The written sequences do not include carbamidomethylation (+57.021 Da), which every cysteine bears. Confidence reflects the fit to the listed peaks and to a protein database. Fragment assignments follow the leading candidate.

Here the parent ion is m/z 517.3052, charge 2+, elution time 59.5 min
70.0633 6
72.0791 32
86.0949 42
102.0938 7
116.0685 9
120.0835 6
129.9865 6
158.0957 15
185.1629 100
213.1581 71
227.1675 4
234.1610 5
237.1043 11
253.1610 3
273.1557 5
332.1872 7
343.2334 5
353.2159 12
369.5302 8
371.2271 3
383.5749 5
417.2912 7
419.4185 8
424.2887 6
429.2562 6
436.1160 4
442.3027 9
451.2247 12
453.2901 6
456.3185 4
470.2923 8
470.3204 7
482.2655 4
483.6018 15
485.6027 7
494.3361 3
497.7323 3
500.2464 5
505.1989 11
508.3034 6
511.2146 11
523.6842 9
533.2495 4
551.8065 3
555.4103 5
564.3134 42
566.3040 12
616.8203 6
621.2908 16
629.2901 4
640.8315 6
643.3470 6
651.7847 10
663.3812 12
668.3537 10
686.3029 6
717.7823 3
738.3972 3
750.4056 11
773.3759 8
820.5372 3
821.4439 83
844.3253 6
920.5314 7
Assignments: 451.22 -> y3, 564.31 -> y4, 663.38 -> y5, 332.19 -> y5++, 750.41 -> y6, 821.44 -> y7, 920.53 -> y8, 213.16 -> b2, 371.23 -> b4, 470.29 -> b5, 353.22 -> b4-H2O, 185.16 -> a2, 343.23 -> a4, 508.30 -> precursor-H2O++, 72.08 -> Imm-V, 86.09 -> Imm-L/I, 120.08 -> Imm-F
Suggested sequence: IVASVLFER
Probability correct: 0.99
Could also be: none found
Elemental formula: C48H80N12O13 | Error: -0.9 ppm | Matched intensity: 59% | Cleavages seen: 6 of 8 | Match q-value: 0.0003 | Protein: Large ribosomal subunit protein mL46 (L484_021487, W9SK36) | Position in protein: 26-34 | Neutral mass: 1032.596 Da

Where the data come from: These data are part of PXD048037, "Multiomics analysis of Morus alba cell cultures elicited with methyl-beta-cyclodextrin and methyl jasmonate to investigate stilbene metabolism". Taxonomy: Morus alba. Digestion enzyme: trypsin. The fragmentation method was CID, and the measurements were made on 6550 iFunnel Q-TOF LC/MS.